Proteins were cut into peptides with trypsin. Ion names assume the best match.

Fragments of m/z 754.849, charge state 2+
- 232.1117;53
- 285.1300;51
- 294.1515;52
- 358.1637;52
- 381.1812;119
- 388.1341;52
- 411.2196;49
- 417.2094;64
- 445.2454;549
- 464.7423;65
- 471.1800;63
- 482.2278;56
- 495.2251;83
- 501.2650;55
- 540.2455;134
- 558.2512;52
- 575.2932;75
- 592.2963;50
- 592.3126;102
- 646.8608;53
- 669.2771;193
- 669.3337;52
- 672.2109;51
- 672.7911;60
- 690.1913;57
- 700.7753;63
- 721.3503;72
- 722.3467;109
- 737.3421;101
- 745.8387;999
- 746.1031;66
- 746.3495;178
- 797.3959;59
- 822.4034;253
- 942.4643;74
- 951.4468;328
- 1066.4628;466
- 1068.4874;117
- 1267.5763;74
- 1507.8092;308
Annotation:
445.2454 → y4
592.3126 → y5 +F
721.3503 → y6 +E
822.4034 → y7 +T
951.4468 → y8 +E
1066.4628 → y9 +D
558.2512 → b5
575.2932 → y5-17
540.2455 → b5-18
669.2771 → b6-18
745.8387 → p-18^2
746.3495 → p-17^2
358.1637 → IDE internal
Top candidate: QNSIDETEFPNSK
Probability correct: 0.99
Modifications: none; Share of listed intensity explained: 63%; Bonds covered: 6 of 12; Protein match: DNA/RNA-binding protein Alba 4, putative (ALBA4, A0A122IT79); Location: 11-23; Measured neutral mass: 1507.683 Da; Residues whose order the peaks leave open: Q1-I4, P10-K13